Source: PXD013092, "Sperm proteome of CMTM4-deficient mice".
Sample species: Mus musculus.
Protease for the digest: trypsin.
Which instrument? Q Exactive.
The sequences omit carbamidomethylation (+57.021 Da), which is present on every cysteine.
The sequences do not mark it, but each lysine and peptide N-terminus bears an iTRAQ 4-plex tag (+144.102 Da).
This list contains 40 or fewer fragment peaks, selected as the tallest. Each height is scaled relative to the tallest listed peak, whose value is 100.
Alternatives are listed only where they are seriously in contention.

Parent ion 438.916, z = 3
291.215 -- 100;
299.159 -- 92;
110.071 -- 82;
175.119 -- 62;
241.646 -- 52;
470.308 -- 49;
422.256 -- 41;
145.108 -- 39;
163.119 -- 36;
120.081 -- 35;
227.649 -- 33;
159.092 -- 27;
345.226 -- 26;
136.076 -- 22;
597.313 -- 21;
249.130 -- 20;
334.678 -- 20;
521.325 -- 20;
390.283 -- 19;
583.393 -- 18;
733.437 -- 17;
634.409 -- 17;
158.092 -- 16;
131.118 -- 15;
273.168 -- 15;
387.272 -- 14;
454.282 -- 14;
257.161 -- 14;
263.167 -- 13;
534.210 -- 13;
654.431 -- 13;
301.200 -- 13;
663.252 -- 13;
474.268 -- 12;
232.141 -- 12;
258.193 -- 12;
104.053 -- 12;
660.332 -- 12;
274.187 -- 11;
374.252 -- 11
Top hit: SLHDAIM(ox)IVR
Confidence in the match: near certain
Molecular formula: C54[13C]3H99N16[15N]O16S | Intensity explained: 51% | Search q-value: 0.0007 | Protein's organism: Mus musculus | Neutral mass: 1313.726 Da
Assignments: 104.053 [M immonium]; 110.071 [H immonium]; 145.108 [intact tag]; 158.092 [y1-NH3]; 175.119 [y1]; 232.141 [b1]; 241.646 [b3++]; 257.161 [y2-NH3]; 274.187 [y2]; 299.159 [b4++]; 334.678 [b5++]; 345.226 [b2]; 387.272 [y3]; 470.308 [y4-CH4SO]; 583.393 [y5-CH4SO]; 597.313 [b4]; 654.431 [y6-CH4SO]